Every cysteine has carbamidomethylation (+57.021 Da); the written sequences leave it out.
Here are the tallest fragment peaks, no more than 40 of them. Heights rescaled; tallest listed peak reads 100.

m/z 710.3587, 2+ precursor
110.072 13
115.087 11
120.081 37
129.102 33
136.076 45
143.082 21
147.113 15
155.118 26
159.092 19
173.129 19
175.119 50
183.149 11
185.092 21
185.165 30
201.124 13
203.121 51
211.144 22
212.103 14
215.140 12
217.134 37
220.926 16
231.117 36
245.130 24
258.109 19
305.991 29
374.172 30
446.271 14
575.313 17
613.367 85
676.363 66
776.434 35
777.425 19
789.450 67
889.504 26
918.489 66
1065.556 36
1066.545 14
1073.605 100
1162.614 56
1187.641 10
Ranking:
* AADPFELTESIAR: 99%
Mods: none; Monoisotopic mass: 1418.7042 Da; Error: -0.9 ppm; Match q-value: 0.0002; Protein match: Septum formation protein MAF homologue, putative (Tb11.01.5890, Q382A9); Protein positions: 46-58; Order not fixed by the main ion series: S10-A12
Peak labels:
y(7): 789.450
y(6): 676.363
y(8): 918.489
y(10): 1162.614
y(1): 175.119
immonium F: 120.081
y(9): 1065.556
internal PFE: 374.172
b(2): 143.082
b(3): 258.109
y(5): 575.313
y(4): 446.271
a(2): 115.087

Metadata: The biological material was derived from Trypanosoma brucei. Recorded for this sample: material: cells; time: bloodstream form. Digest: trypsin. Tandem mass spectra were obtained on Q Exactive. Where isotope peaks gave a fragment's charge, it was converted to its singly charged m/z.